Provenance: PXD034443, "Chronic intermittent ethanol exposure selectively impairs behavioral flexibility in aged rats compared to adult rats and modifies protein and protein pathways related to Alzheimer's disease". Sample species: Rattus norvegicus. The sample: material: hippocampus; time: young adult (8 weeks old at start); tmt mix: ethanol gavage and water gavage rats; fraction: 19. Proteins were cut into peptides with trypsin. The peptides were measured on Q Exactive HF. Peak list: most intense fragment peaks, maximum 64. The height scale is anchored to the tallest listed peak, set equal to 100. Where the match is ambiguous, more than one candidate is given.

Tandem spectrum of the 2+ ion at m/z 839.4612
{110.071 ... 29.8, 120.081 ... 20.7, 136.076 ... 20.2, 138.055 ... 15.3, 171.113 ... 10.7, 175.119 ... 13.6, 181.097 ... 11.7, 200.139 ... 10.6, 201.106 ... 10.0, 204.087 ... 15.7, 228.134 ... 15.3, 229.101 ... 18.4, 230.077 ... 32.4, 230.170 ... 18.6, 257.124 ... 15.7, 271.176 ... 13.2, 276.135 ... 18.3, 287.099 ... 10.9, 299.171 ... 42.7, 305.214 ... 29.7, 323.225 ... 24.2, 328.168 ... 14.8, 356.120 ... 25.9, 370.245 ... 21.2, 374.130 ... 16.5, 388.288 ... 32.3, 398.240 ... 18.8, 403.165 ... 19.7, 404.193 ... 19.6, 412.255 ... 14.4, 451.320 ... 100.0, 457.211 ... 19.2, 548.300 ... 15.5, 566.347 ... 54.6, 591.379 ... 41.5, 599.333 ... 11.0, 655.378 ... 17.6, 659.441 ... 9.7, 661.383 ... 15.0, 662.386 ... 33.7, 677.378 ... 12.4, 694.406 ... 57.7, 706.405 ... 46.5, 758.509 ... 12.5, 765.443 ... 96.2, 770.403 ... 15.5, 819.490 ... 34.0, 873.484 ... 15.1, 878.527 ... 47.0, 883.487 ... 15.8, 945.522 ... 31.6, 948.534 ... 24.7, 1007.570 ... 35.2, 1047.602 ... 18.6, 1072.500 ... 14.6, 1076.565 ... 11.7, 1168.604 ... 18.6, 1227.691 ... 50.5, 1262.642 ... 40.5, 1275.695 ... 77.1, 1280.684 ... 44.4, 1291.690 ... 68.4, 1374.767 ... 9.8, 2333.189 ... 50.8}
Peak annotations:
451.320,y1 +K[+304.2071]
566.347,y2 +D
694.406,y3 +Q
765.443,y4 +A
878.527,y5 +L
1007.570,y6 +E
1280.684,y8 +LC[+57.0215]
171.113,b2 +VA
299.171,b4 +AG
398.240,b5 +V
677.378,y3-NH3
271.176,a4
370.245,a5
228.134,internal AGV
403.165,internal LC[+57.0215]E
305.214,intact tag
Best hit: VAAGVLC[+57.0215]ELAQDK[+304.2071]
Chance of being right: 0.98
Formula: C66[13C]7H125N17[15N]2O23S
Error: -0.8 ppm
Cleavages seen: 9 of 12
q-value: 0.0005
Measured neutral mass: 1676.908 Da
Order not shown by the fragments: V1-A2, A3-G4, L6-C7